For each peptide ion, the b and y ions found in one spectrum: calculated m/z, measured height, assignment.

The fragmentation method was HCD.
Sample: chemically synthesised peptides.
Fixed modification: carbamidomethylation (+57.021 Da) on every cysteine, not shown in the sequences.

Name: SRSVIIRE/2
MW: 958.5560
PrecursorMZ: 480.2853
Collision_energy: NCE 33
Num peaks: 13
148.060 8 y1
244.140 16 b2
304.162 8 y2
331.172 4 b3
406.759 48 b7(2+)
417.246 20 y3
430.241 16 b4
436.769 8 y7(2+)
530.330 36 y4
543.325 68 b5
629.398 24 y5
656.409 44 b6
716.430 100 y6

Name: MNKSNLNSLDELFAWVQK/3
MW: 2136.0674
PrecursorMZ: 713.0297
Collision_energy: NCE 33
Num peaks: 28
147.113 19 y1
246.091 13 b2
275.171 41 y2
374.186 6 b3
374.240 43 y3
389.716 3 y6(2+)
401.697 3 b7(2+)
445.213 9 b8(2+)
461.218 6 b4
559.269 12 b10(2+)
560.319 54 y4
575.261 9 b5
623.790 4 b11(2+)
631.356 65 y5
688.345 16 b6
778.425 100 y6
802.388 10 b7
889.420 17 b8
891.509 32 y7
946.499 1 y16(2+)
1002.504 8 b9
1003.521 7 y17(2+)
1020.551 17 y8
1117.531 12 b10
1135.578 39 y9
1246.573 11 b11
1335.694 3 y11
1359.657 3 b12

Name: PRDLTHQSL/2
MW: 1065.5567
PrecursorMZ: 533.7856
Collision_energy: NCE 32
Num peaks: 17
110.071 21 immonium H
132.102 10 y1
219.134 7 y2
254.161 8 b2
347.193 16 y3
360.693 33 b6(2+)
424.722 100 b7(2+)
468.238 45 b8(2+)
482.272 5 b4
484.251 6 y4
485.259 1 y8(2+)
583.320 34 b5
585.299 1 y5
720.379 98 b6
813.410 1 y7
848.437 5 b7
935.469 1 b8

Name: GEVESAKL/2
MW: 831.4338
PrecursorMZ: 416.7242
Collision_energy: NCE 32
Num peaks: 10
132.102 13 y1
187.071 100 b2
260.197 56 y2
286.140 13 b3
323.692 7 y6(2+)
331.234 16 y3
415.182 2 b4
418.266 59 y4
547.309 63 y5
646.377 51 y6

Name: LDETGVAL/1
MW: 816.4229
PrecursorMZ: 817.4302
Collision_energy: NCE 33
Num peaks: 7
203.139 48 y2
229.118 100 b2
358.161 68 b3
459.209 31 b4
516.230 84 b5
615.298 46 b6
686.336 21 b7

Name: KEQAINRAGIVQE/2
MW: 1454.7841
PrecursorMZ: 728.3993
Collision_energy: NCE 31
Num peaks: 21
148.060 10 y1
258.145 19 b2
276.119 46 y2
375.187 20 y3
386.203 14 b3
457.241 15 b4
484.767 9 b9(2+)
541.309 50 b10(2+)
570.325 16 b5
590.844 87 b11(2+)
654.873 100 b12(2+)
772.431 15 y7
840.469 12 b7
886.474 54 y8
968.527 9 b9
999.558 35 y9
1070.595 46 y10
1081.611 40 b10
1180.680 53 b11
1198.654 52 y11
1327.696 46 y12

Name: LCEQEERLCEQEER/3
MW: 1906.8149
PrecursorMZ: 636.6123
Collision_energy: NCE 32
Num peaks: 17
175.119 5 y1
274.122 16 b2
304.162 9 y2
403.165 2 b3
433.204 1 y3
473.208 1 b7(2+)
560.264 6 y8(2+)
561.263 5 y4
624.786 14 y9(2+)
689.307 17 y10(2+)
690.305 5 y5
753.336 33 y11(2+)
817.857 100 y12(2+)
850.336 4 y6
897.873 61 y13(2+)
945.409 1 b7
963.420 2 y7

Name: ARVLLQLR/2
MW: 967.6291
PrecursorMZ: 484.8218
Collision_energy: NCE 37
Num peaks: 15
175.119 87 y1
228.146 24 b2
277.195 6 b5(2+)
288.203 12 y2
327.214 6 b3
341.224 3 b6(2+)
416.262 22 y3
440.298 33 b4
449.303 12 y7(2+)
529.346 54 y4
553.382 58 b5
642.430 78 y5
681.441 69 b6
741.498 100 y6
794.525 17 b7

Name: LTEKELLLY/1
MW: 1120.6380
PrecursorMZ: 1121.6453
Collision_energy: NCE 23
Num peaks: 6
472.277 3 b4
601.319 7 b5
714.403 21 b6
778.471 2 y6
827.487 55 b7
940.571 100 b8

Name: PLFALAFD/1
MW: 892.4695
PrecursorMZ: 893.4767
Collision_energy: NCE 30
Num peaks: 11
211.144 44 b2
281.113 8 y2
352.150 3 y3
358.213 67 b3
429.250 100 b4
465.234 1 y4
536.271 1 y5
542.334 37 b5
613.371 32 b6
683.340 1 y6
760.439 3 b7

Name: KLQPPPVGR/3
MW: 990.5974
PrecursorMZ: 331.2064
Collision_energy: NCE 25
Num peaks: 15
175.119 7 y1
214.634 2 y4(2+)
232.140 12 y2
234.152 1 b4(2+)
242.186 1 b2
263.161 6 y5(2+)
282.679 2 b5(2+)
311.687 6 y6(2+)
331.209 41 y3
370.245 41 b3
428.262 100 y4
467.298 42 b4
525.314 15 y5
564.350 5 b5
622.367 1 y6

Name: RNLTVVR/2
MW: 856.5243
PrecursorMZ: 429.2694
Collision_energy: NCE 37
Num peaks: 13
175.119 100 y1
243.145 1 b4(2+)
271.151 5 b2
274.187 4 y2
342.214 1 b6(2+)
373.256 7 y3
384.235 5 b3
474.303 13 y4
485.283 22 b4
584.352 39 b5
587.388 18 y5
683.420 12 b6
701.430 22 y6

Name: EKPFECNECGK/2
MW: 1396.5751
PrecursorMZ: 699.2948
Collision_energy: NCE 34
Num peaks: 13
147.113 4 y1
204.134 11 y2
258.145 5 b2
364.165 23 y3
493.208 9 y4
522.200 3 y8(2+)
570.726 64 y9(2+)
607.250 13 y5
634.774 6 y10(2+)
767.281 31 y6
896.324 44 y7
1043.392 42 y8
1140.445 100 y9